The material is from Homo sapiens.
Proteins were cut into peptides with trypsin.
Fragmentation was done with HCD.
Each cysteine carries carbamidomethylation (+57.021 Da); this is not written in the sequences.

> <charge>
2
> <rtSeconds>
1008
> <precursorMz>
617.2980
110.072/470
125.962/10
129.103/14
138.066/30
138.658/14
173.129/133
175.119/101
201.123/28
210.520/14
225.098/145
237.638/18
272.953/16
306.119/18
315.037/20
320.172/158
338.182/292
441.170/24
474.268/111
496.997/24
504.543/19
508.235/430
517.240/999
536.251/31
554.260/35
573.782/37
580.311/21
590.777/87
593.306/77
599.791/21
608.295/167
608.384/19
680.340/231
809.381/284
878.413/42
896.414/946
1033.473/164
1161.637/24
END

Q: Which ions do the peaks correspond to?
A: 110.072 (Imm-H), 173.129 (a2), 175.119 (y1), 201.123 (b2), 225.098 (HS internal), 320.172 (b3-H2O), 338.182 (b3), 441.170 (HSES internal), 508.235 (y9-H2O^2), 517.240 (y9^2), 536.251 (b5-H2O), 554.260 (b5), 573.782 (y10^2), 593.306 (y5), 608.295 (parent-H2O^2), 680.340 (y6), 809.381 (y7), 896.414 (y8), 1033.473 (y9)

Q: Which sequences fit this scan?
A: SLHSESSMSLR (prob. 99%)

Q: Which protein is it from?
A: E3 ubiquitin-protein ligase TRAF7 (TRAF7, Q6Q0C0), residues 94 to 104.

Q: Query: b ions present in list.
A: b2, b3 and b5.

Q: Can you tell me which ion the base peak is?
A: m/z 517.240 is labelled y9^2, which refers to the last 9 residues (HSESSMSLR), charge 2+.